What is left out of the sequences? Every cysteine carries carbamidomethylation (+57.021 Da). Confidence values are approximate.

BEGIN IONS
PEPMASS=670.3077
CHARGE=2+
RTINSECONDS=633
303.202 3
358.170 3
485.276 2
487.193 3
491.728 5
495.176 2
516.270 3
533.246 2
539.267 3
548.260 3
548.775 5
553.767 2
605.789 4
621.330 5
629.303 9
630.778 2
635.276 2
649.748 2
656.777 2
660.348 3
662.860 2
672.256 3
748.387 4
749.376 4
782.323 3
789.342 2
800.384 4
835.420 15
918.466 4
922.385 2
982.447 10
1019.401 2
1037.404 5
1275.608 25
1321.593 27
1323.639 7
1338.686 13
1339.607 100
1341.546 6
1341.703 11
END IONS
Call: EDLM[Oxidation]SSKDDVGK
Conf.: 99%
Modified residues: oxidation on M4
Formula: C53H90N14O24S
Precursor error: +2.6 ppm
Matched intensity: 53%
Cleavages seen: 8 of 11
Observed mass: 1338.601 Da
Cleavage: one end was not made by the enzyme
Residues whose order the peaks leave open: S6-K7, V10-K12
Peak identities:
ion	m/z
parent	1339.607
y8	835.420
y9	982.447
b9	1037.404
y9 2+	491.728
y11 2+	605.789
y7	748.387
y10-H2O 2+	539.267
y3	303.202
y10 2+	548.260
y10-CH4SO 2+	516.270
b4-H2O	487.193
b8	922.385
y5	533.246
b9-H2O	1019.401
b7-H2O	789.342

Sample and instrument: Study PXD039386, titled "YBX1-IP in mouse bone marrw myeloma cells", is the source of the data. The material is from Mus musculus. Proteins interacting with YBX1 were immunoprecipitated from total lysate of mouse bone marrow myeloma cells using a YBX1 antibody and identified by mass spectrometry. Experimental condition: material: bone marrow myeloma cells; treatment: immunoprecipitation with anti-YBX1 antibody; extract: YBX1 immunoprecipitate, in-gel trypsin digest. Proteins were subjected to digestion with trypsin. Peptides were fragmented with CID and the spectra were recorded on Q Exactive HF.